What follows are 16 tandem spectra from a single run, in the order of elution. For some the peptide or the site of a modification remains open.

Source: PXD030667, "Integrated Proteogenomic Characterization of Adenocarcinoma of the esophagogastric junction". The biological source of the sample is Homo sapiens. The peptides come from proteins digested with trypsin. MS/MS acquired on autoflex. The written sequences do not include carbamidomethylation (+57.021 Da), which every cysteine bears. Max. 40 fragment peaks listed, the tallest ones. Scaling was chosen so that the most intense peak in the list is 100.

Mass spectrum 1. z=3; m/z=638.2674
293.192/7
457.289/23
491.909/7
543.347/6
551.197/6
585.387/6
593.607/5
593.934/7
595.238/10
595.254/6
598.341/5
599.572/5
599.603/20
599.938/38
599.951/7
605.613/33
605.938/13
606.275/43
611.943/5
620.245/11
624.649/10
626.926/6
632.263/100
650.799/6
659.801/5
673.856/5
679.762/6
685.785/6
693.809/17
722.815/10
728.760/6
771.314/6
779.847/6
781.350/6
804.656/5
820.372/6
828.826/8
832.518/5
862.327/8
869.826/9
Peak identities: 632.263 (precursor-H2O+++) | 605.613 (precursor-H3PO4+++) | 457.289 (y4) | 693.809 (y12-H3PO4++) | 293.192 (y5++) | 679.762 (b12-H3PO4++) | 595.254 (y15+++) | 551.197 (b10-H3PO4++) | 585.387 (y5) | 650.799 (y11-NH3++) | 728.760 (b12++) | 771.314 (y13++)
Ranking:
  EKNGS[Phospho]EEDDDEKPGKR | 90%
Intensity explained: 44%
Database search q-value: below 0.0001
Source protein: Ubinuclein-2 (UBN2, Q6ZU65)

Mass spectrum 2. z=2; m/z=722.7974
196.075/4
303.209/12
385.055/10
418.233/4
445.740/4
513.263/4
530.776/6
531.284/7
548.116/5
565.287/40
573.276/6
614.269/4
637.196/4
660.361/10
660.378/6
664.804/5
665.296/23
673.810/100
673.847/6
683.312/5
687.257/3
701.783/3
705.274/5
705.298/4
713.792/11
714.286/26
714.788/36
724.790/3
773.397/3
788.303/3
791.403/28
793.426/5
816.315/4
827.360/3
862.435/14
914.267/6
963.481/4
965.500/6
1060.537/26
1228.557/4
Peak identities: 673.810 (precursor-H3PO4++) | 565.287 (y10-H3PO4++) | 714.788 (precursor-NH3++ iso1) | 791.403 (y6) | 1060.537 (y9) | 714.286 (precursor-NH3++) | 862.435 (y7) | 303.209 (y2) | 713.792 (precursor-H2O++) | 660.361 (y5) | 385.055 (b3) | 530.776 (y9++) | 914.267 (b8) | 418.233 (y3) | 614.269 (y10++) | 963.481 (y8) | 687.257 (b7-H3PO4) | 773.397 (y6-H2O)
Ranking:
  CGS[Phospho]PTAMEIDKR | 99%
Intensity explained: 74%
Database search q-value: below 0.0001
Source protein: Inositol-trisphosphate 3-kinase B (ITPKB, P27987)

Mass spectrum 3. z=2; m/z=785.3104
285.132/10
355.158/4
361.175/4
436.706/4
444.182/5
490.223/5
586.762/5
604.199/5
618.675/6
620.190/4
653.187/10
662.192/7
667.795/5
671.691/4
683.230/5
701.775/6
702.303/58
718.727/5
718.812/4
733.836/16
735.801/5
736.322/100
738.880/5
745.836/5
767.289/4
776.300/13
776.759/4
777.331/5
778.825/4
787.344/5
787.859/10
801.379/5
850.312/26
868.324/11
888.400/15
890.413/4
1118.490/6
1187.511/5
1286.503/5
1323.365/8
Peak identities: 736.322 (precursor-H3PO4++) | 702.303 (y6) | 850.312 (b7-H2O) | 888.400 (y8) | 776.300 (precursor-H2O++) | 868.324 (b7) | 285.132 (b2) | 1118.490 (y10) | 1187.511 (y11-H3PO4) | 667.795 (y12-H3PO4++) | 490.223 (y4)
Ranking:
  HFS[Phospho]TESVPDEEGR | 98%
Intensity explained: 61%
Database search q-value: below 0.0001
Source protein: Microtubule-associated serine/threonine-protein kinase 2 (MAST2, Q6P0Q8)

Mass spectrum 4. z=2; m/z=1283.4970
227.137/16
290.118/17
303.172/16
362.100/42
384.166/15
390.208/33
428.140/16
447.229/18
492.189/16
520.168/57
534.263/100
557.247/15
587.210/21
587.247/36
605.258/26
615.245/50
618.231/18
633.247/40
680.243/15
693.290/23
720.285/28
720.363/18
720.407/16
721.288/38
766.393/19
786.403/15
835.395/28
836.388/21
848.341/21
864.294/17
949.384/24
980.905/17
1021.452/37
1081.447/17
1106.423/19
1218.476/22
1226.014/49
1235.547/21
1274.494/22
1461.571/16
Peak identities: 534.263 (y5) | 520.168 (b5) | 615.245 (b6-H2O) | 362.100 (int. MDD) | 633.247 (b6) | 1021.452 (y10) | 390.208 (y3) | 720.285 (b7) | 835.395 (y8) | 605.258 (a6) | 1274.494 (precursor-H2O++) | 848.341 (b8) | 1106.423 (b10) | 720.363 (y7) | 447.229 (y4) | 290.118 (b3) | 303.172 (y2)
Ranking:
  GTMDDISQEEGS[Phospho]SQGEDSVSGSQR | 55%
  GTMDDISQEEGSS[Phospho]QGEDSVSGSQR | 40%
Too few site-determining ions to place the modification firmly.
Source protein: Structural maintenance of chromosomes protein 1A (SMC1A, Q14683)

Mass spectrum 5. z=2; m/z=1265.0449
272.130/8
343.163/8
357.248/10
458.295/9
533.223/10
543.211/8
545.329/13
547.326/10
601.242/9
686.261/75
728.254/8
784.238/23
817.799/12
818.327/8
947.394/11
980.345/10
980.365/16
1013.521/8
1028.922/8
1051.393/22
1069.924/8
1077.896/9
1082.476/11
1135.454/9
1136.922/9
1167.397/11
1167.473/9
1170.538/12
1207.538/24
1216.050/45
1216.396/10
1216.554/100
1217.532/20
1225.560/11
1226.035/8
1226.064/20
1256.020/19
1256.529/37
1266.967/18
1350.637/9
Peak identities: 1216.554 (precursor-H3PO4++ iso1) | 686.261 (b6-H3PO4) | 1216.050 (precursor-H3PO4++) | 1256.529 (precursor-NH3++) | 784.238 (b6) | 1051.393 (b9) | 1256.020 (precursor-H2O++) | 980.365 (b8) | 545.329 (y5) | 1082.476 (b10-H3PO4) | 357.248 (y3) | 458.295 (y4)
Ranking:
  RADNCS[Phospho]PVAEEETTGSAESTLPK | 90%
Intensity explained: 56%
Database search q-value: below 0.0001
Source protein: Protein TANC1 (TANC1, Q9C0D5)

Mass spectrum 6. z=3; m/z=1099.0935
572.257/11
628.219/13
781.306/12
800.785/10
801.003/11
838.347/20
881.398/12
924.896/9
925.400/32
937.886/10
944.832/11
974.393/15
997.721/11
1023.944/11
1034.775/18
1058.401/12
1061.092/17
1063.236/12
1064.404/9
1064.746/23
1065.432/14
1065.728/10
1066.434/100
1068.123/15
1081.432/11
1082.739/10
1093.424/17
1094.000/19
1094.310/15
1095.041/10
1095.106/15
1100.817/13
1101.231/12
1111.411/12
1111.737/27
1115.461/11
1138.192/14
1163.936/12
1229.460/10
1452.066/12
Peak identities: 1066.434 (precursor-H3PO4+++) | 838.347 (y9) | 1093.424 (precursor-NH3+++) | 1065.432 (y11-NH3) | 1163.936 (b20++) | 1058.401 (b19-H3PO4++) | 1229.460 (b21++) | 800.785 (b13++)
Ranking:
  SKS[Phospho]DNSS[Phospho]HPQKDEGDNPETIMSSGNVNSSS | 10%
  SKSDNS[Phospho]S[Phospho]HPQKDEGDNPETIMSSGNVNSSS | 10%
  S[Phospho]KSDNSS[Phospho]HPQKDEGDNPETIMSSGNVNSSS | 10%
  SKS[Phospho]DNS[Phospho]SHPQKDEGDNPETIMSSGNVNSSS | 10%
Too few site-determining ions to place the modification firmly.

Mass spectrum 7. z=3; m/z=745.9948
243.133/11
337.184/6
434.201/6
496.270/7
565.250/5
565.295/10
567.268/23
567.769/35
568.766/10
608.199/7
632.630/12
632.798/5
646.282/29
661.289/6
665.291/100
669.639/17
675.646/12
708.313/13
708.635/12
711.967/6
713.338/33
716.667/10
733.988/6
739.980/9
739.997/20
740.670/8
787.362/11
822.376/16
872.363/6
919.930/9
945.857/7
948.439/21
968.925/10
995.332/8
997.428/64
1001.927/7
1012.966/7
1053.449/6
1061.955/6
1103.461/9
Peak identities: 665.291 (y18+++) | 997.428 (y18++) | 713.338 (precursor-H3PO4+++) | 646.282 (y17+++) | 567.268 (y10++) | 948.439 (y18-H3PO4++) | 739.997 (precursor-H2O+++) | 243.133 (b2) | 787.362 (y14++) | 968.925 (y17++) | 565.295 (b6-H3PO4) | 1103.461 (b10) | 919.930 (y17-H3PO4++) | 1001.927 (b18++) | 1012.966 (y19-H3PO4++) | 496.270 (b5) | 1061.955 (y19++) | 1053.449 (y19-NH3++)
Ranking:
  LEGPVS[Phospho]PDVEPGKEETEESK | 90%
Intensity explained: 64%
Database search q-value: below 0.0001
Source protein: Histone-lysine N-methyltransferase 2D (KMT2D, O14686)

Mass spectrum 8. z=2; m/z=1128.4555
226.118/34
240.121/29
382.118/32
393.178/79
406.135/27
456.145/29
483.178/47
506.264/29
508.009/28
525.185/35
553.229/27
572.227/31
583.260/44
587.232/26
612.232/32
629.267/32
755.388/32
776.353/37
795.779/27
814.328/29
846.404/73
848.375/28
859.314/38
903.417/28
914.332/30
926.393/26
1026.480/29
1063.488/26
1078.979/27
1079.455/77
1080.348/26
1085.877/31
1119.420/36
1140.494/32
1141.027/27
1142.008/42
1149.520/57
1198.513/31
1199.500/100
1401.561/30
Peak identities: 393.178 (y3) | 1079.455 (precursor-H3PO4++) | 846.404 (y7) | 1149.520 (y10) | 483.178 (b4-H2O) | 226.118 (int. AGP) | 612.232 (b6-NH3) | 572.227 (b5) | 1401.561 (y12) | 814.328 (y14++) | 506.264 (y4) | 926.393 (b9)
Ranking:
  EENQAGPEAT[Phospho]TSDPQDLDMK | 40%
  EENQAGPEATTS[Phospho]DPQDLDMK | 30%
  EENQAGPEATT[Phospho]SDPQDLDMK | 20%
Too few site-determining ions to place the modification firmly.
Source protein: Paralemmin-1 (PALM, O75781)

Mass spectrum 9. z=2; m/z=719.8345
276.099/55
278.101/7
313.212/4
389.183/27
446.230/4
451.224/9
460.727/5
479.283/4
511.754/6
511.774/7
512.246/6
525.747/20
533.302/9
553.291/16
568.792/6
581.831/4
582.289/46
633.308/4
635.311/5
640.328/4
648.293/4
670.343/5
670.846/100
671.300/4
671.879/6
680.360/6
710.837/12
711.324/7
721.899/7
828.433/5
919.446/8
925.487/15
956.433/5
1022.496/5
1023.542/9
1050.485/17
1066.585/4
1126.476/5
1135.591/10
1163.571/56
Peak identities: 670.846 (precursor-H3PO4++) | 1163.571 (b10) | 276.099 (y2) | 582.289 (b10++) | 389.183 (y3) | 525.747 (b9++) | 1050.485 (b9) | 451.224 (b8-H2O++) | 533.302 (b10-H3PO4++) | 919.446 (b8) | 711.324 (precursor-NH3++) | 1022.496 (a9) | 633.308 (y5) | 313.212 (b2) | 581.831 (b11-H3PO4++) | 479.283 (b4-H3PO4) | 648.293 (b5)
Ranking:
  RRPS[Phospho]AASLMLPC | 70%
  RRPSAAS[Phospho]LMLPC | 25%
Too few site-determining ions to place the modification firmly.
Source protein: Isoform 2 of 6-phosphofructo-2-kinase/fructose-2,6-bisphosphatase 2 (PFKFB2, O60825-2)

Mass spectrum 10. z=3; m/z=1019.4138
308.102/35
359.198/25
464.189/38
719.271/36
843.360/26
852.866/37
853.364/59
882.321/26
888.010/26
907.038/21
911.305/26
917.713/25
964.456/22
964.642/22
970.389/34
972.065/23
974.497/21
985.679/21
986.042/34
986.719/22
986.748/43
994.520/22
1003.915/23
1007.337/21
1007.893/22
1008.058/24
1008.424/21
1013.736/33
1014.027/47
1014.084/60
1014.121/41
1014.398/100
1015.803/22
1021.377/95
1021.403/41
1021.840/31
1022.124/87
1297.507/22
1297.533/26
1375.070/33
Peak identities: 986.748 (precursor-H3PO4+++) | 464.189 (b4) | 308.102 (b2) | 970.389 (y24+++) | 1375.070 (y23++) | 1013.736 (precursor-NH3+++) | 359.198 (y3)
Ranking:
  FCGVNETENEDNTNRDS[Phospho]PIFDYSPR | 25%
  FCGVNETENEDNTNRDSPIFDYS[Phospho]PR | 20%
  FCGVNETENEDNTNRDSPIFDY[Phospho]SPR | 10%
Too few site-determining ions to place the modification firmly.

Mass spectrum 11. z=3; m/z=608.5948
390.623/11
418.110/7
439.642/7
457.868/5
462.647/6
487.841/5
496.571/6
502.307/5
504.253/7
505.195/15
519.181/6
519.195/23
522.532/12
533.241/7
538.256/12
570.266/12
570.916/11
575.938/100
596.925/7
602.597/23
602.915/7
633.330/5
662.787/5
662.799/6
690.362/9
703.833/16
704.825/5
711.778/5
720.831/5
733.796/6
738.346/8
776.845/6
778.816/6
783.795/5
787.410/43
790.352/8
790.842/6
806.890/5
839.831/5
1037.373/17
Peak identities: 575.938 (precursor-H3PO4+++) | 787.410 (y7) | 519.195 (b9++) | 602.597 (precursor-H2O+++) | 1037.373 (b9) | 690.362 (y6) | 790.352 (b15-H3PO4++) | 602.915 (precursor-NH3+++) | 462.647 (b8++) | 502.307 (y4) | 633.330 (y5)
Ranking:
  AHS[Phospho]PVQS[Phospho]GLPGMQNLK | 90%
Intensity explained: 53%
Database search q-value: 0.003
Source protein: Isoform A of Serine/threonine-protein kinase 24 (STK24, Q9Y6E0-2)

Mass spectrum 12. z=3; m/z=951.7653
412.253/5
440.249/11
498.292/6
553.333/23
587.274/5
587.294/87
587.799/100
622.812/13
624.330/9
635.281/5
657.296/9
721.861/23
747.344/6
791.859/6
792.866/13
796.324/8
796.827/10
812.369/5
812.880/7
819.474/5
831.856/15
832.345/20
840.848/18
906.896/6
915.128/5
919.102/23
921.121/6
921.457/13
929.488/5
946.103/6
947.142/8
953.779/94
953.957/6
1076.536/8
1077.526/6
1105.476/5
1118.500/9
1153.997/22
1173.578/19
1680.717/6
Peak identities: 587.799 (y10++ iso1) | 587.294 (y10++) | 721.861 (y13++) | 919.102 (precursor-H3PO4+++) | 1173.578 (y10) | 840.848 (b16++) | 622.812 (y11++) | 796.827 (b15-H2O++ iso1) | 657.296 (b13-H3PO4++) | 1076.536 (y9) | 796.324 (b15-H2O++) | 791.859 (b16-H3PO4++) | 812.369 (y14++)
Ranking:
  S[Phospho]PLLSASHSGNVT[Phospho]PTAPPYLQESSPR | 25%
  SPLLSAS[Phospho]HSGNVT[Phospho]PTAPPYLQESSPR | 10%
  SPLLSASHS[Phospho]GNVT[Phospho]PTAPPYLQESSPR | 10%
  SPLLS[Phospho]ASHSGNVT[Phospho]PTAPPYLQESSPR | 5%
Too few site-determining ions to place the modification firmly.

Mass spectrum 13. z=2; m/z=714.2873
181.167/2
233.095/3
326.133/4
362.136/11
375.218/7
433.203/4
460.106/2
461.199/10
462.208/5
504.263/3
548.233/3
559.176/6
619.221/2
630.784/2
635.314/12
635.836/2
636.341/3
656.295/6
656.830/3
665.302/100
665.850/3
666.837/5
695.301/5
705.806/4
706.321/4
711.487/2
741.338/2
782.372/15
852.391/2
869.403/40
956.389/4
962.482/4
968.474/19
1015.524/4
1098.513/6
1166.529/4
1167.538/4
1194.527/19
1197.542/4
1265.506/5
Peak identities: 665.302 (precursor-H3PO4++) | 869.403 (y7) | 968.474 (y8) | 782.372 (y6) | 635.314 (y5) | 362.136 (b3-H3PO4) | 461.199 (b4-H3PO4) | 375.218 (y3) | 559.176 (b4) | 695.301 (b6-H3PO4) | 1167.538 (y10-H3PO4 iso1) | 1166.529 (y10-H3PO4) | 504.263 (y4) | 548.233 (b5-H3PO4) | 233.095 (b2-H3PO4) | 852.391 (y7-NH3) | 460.106 (b3)
Ranking:
  YS[Phospho]EVSFMELDK | 99%
Intensity explained: 72%
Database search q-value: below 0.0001
Source protein: Nuclear receptor-binding protein 2 (NRBP2, Q9NSY0)

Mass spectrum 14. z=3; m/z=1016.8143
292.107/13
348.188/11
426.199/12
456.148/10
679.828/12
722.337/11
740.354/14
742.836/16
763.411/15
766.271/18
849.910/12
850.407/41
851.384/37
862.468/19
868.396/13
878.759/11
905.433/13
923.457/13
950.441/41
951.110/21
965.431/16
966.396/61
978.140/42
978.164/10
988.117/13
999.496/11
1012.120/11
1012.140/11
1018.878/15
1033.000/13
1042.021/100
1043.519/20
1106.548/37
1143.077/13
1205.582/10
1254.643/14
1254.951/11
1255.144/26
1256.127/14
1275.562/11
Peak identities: 1042.021 (y18++) | 966.396 (b9) | 862.468 (y7) | 742.836 (b14++) | 763.411 (y6) | 740.354 (b8-H3PO4) | 868.396 (b9-H3PO4) | 1033.000 (y18-H2O++) | 1205.582 (y21++)
Ranking:
  SLSSS[Phospho]PQAQPPRPAELSDEEVAELFQR | 25%
  S[Phospho]LSSSPQAQPPRPAELSDEEVAELFQR | 15%
  SLSS[Phospho]SPQAQPPRPAELSDEEVAELFQR | 10%
  SLS[Phospho]SSPQAQPPRPAELSDEEVAELFQR | 5%
Too few site-determining ions to place the modification firmly.

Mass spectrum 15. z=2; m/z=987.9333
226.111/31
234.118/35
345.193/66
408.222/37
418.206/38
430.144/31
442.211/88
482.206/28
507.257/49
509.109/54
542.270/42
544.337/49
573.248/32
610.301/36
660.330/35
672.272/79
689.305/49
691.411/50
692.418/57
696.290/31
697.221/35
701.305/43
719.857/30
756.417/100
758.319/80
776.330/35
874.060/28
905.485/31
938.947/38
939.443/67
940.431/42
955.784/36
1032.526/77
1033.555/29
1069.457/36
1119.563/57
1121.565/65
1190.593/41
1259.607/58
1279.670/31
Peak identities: 758.319 (b8-H3PO4) | 672.272 (b7-NH3) | 939.443 (precursor-H3PO4++ iso1) | 1259.607 (y12-H3PO4) | 1119.563 (y10) | 691.411 (y6) | 544.337 (y5) | 689.305 (b7) | 938.947 (precursor-H3PO4++)
Ranking:
  GPAFNMAS[Phospho]PESDFGINLK | 90%
Intensity explained: 28%
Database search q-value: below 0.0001
Source protein: Neuroblast differentiation-associated protein AHNAK (AHNAK, Q09666)

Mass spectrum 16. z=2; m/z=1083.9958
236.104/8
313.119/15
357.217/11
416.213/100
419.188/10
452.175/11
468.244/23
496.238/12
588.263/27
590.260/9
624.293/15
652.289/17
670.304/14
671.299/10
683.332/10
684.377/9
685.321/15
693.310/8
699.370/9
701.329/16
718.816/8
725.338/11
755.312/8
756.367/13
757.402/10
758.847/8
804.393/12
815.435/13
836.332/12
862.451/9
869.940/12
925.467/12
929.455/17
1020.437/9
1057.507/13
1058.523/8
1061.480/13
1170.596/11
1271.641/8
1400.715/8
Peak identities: 416.213 (y4) | 588.263 (y6) | 468.244 (int. PELQ) | 929.455 (y9) | 670.304 (b7-H3PO4) | 1057.507 (y10) | 869.940 (y16++) | 1170.596 (y11) | 683.332 (y7-H2O) | 1271.641 (y12)
Ranking:
  SSSS[Phospho]PELQTLQDILGDPGDK | 45%
  S[Phospho]SSSPELQTLQDILGDPGDK | 25%
  SSS[Phospho]SPELQTLQDILGDPGDK | 10%
  SS[Phospho]SSPELQTLQDILGDPGDK | 5%
Too few site-determining ions to place the modification firmly.
Source protein: Tuberin (TSC2, P49815)